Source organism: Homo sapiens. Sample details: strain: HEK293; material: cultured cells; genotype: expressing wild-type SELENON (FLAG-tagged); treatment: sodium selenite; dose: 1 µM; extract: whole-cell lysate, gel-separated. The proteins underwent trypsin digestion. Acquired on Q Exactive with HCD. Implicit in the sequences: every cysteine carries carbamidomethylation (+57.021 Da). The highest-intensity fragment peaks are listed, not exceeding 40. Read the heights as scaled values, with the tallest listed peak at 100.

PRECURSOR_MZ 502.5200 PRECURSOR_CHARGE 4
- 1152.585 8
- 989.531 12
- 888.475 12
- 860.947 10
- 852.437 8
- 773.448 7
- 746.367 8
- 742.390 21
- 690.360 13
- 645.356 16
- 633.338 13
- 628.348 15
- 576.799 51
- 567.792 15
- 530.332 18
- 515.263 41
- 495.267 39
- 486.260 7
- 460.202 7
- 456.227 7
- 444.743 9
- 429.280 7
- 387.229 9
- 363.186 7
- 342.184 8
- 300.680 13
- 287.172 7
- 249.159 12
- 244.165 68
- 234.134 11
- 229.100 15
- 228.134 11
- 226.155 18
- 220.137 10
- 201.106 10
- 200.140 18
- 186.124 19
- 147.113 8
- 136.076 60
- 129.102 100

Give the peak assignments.
129.102: y1-H2O+; 244.165: y2+; 136.076: immonium Y; 576.799: y10++; 515.263: b5+; 495.267: y9++; 742.390: b7+; 186.124: internal GK; 530.332: y5+; 226.155: y2-H2O+; 200.140: internal IN-CO; 645.356: y6+; 628.348: b6+; 229.100: internal PM; 567.792: y10-H2O++; 633.338: y11++; 690.360: y12++; 989.531: y9+; 888.475: y8+; 228.134: internal IN; 201.106: internal PM-CO; 860.947: y15++; 444.743: y8++; 387.229: y7++; 147.113: y1+; 1152.585: y10+; 342.184: internal PMI; 852.437: y15-NH3++; 287.172: b3+; 460.202: internal TDKD; 486.260: y9-H2O++; 773.448: y7+; 363.186: b7-NH3++; 429.280: y4+; 456.227: internal PMIN

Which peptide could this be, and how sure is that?
TGKPMINLYTDKDTGKPK [99%]

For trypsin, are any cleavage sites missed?
1: after K12.

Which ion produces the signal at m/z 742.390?
The ion at m/z 742.390 is b7+, corresponding to the first 7 residues (TGKPMIN), charge 1+.